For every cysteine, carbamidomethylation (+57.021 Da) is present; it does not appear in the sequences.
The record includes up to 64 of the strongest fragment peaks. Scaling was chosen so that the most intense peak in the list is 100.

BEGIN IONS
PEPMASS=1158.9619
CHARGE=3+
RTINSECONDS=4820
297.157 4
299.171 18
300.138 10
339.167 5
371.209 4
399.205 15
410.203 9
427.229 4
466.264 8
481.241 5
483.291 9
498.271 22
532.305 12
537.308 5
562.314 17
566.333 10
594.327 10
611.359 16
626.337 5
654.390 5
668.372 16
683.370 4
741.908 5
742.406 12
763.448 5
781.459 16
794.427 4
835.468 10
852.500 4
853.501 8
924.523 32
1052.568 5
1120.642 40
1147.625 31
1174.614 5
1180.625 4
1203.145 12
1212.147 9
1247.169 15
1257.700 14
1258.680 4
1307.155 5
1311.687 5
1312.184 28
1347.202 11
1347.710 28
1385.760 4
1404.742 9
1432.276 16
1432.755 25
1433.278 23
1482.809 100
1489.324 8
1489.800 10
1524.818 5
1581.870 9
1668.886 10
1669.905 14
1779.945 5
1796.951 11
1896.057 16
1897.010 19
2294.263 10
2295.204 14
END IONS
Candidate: AQVQALGLAEAQPMAVVQSVPGAHPVPVYAFSIK with an M+1 precursor (90%)
Molecular formula: C159H253N41O44S | Matched intensity: 72% | Taxon: Homo sapiens | Observed mass: 3473.864 Da (M+1 peak) | Order not fixed by the main ion series: A1-V3, P13-V16, G22-A23, P25-V26, P27-K34
Peak assignments:
  1482.809 y(14)
  1120.642 y(10)
  924.523 y(8)
  1147.625 y(22)^2
  1347.710 y(26)^2 M+1
  1312.184 y(25)^2 M+1
  498.271 b(5)
  299.171 b(3)
  611.359 b(6)
  781.459 b(8)
  1432.276 y(28)^2
  1896.057 y(18)
  668.372 b(7)
  1247.169 y(24)^2
  399.205 internal PMAV
  1257.700 y(11)
  1203.145 y(23)-17^2
  742.406 y(14)^2 M+1
  1347.202 y(26)^2
  1796.951 y(17)
  1668.886 y(16)
  300.138 internal PMA
  594.327 b(6)-17
  2294.263 y(22)
  835.468 b(9)-17
  410.203 b(4)-17
  1581.870 y(15)
  853.501 b(9) M+1
  741.908 y(14)^2
  763.448 b(8)-18
  481.241 b(5)-17
  1311.687 y(25)^2
  626.337 internal PMAVVQ
  1779.945 y(17)-17
  1052.568 b(11)
  1385.760 y(13)
  427.229 b(4)
  1180.625 b(12)
  297.157 internal AQP
  852.500 b(9)

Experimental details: organism=Homo sapiens. Sample details: strain: U2OS; treatment: hydroxyurea; time: 2 h; extract: His10-SUMO-2 conjugate purification (denaturing). For digestion, trypsin was used. Fragmentation was carried out by HCD.